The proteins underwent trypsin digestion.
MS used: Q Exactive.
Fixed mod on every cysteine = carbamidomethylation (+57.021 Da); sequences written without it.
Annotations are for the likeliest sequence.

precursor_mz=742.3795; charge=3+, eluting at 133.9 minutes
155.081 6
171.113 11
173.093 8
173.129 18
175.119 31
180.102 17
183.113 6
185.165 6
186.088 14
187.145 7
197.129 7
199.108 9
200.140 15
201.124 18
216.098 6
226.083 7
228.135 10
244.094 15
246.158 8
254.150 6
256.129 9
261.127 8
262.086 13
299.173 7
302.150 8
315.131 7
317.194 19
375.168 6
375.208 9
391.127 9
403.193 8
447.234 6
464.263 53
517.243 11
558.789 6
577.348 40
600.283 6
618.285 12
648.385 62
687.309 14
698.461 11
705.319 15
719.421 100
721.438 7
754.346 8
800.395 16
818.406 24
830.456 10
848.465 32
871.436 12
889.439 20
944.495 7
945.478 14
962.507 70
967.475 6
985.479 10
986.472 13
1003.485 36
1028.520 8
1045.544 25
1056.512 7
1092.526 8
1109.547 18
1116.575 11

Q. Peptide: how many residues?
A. Residues: 22.

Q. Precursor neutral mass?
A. Using (m/z − 1.00728) × 3, the mass is 2224.117 Da.

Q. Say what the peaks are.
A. y1 (175.12); y2 (246.16); y3 (317.19); y4 (464.26); y5 (577.35); y6 (648.39); y7 (719.42); y8 (848.47); y9 (962.51); y10 (1109.55); b2 (199.11); b3 (256.13); b7 (618.29); b8 (705.32); b9 (818.41); b10 (889.44); b11 (1003.49); b12 (1116.58); y4-17 (447.23); y8-18 (830.46); y9-18 (944.50); y9-17 (945.48); y10-64 (1045.54); y10-17 (1092.53); b7-18 (600.28); b8-18 (687.31); b9-18 (800.40); b10-18 (871.44); a2 (171.11); a3 (228.14); internal-PG (155.08); internal-SL-28 (173.13); internal-SL-18 (183.11); internal-AN (186.09); internal-SL (201.12); internal-SGA (216.10); internal-NE-18 (226.08); internal-NE (244.09); internal-LM(+15.99) (261.13); internal-M(+15.99)N (262.09); internal-LAN (299.17); internal-PGF (302.15); internal-NEA (315.13); internal-NLM(+15.99) (375.17); internal-M(+15.99)NE (391.13); internal-PGFSGA (517.24)

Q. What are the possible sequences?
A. TPGFSGASLANLM(+15.99)NEAAIFAAR
Confidence: near certain

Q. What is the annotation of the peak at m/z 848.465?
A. The signal at m/z 848.465 is annotated y8: the last 8 residues (EAAIFAAR), charge 1+.

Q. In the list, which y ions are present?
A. y1, y2, y3, y4, y5, y6, y7, y8, y9 and y10.

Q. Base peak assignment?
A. m/z 719.421 is due to y7, that is, the last 7 residues (AAIFAAR), charge 1+.

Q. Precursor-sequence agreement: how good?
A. The m/z should be 742.3722 in theory, so the error is +9.9 ppm.